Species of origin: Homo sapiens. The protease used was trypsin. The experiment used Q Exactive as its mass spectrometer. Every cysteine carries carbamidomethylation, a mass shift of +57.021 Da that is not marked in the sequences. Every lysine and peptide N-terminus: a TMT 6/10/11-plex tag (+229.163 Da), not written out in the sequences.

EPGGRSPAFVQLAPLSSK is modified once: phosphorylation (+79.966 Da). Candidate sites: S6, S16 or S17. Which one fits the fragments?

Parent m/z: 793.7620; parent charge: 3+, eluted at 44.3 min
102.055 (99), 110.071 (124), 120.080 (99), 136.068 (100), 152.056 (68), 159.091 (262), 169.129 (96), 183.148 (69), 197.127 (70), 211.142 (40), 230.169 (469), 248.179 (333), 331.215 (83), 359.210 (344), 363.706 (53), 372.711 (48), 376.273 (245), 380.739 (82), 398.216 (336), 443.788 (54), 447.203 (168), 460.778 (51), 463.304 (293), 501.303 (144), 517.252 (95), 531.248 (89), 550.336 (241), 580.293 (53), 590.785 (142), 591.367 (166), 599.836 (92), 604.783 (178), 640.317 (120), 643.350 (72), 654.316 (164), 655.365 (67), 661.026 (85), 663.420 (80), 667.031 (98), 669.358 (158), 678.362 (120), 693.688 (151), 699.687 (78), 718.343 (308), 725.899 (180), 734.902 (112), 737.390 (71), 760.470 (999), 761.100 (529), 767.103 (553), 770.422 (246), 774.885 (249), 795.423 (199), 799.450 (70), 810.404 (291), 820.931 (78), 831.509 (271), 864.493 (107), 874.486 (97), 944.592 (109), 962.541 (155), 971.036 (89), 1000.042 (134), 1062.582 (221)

The modification is placed on S6, which gives EPGGRS[+79.9663]PAFVQLAPLSSK. Take b11^2 at 718.343, y5 at 760.470 and b13^2 at 810.404: this evidence fits S6 and not S16. The observation of y2 at 463.304, b11^2 at 718.343 and y5 at 760.470 is consistent with S6 and inconsistent with S17.

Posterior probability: 0.99
Ions assigned: 760.470 = y5 | 761.100 = p-H3PO4^3 | 230.169 = tag ion | 359.210 = b1 | 398.216 = b6-H3PO4^2 | 718.343 = b11^2 | 463.304 = y2 | 810.404 = b13^2 | 831.509 = y6 | 774.885 = b12^2 | 376.273 = y1 | 550.336 = y3 | 795.423 = b6-H3PO4 | 725.899 = b12-H3PO4^2 | 604.783 = b9^2 | 447.203 = b6^2 | 654.316 = b10^2 | 669.358 = b11-H3PO4^2 | 944.592 = y7 | 102.055 = immonium E | 120.080 = immonium F | 531.248 = b8^2 | 331.215 = a1 | 380.739 = y5^2 | 663.420 = y4 | 183.148 = int PL-CO | 363.706 = b5^2 | 211.142 = int PL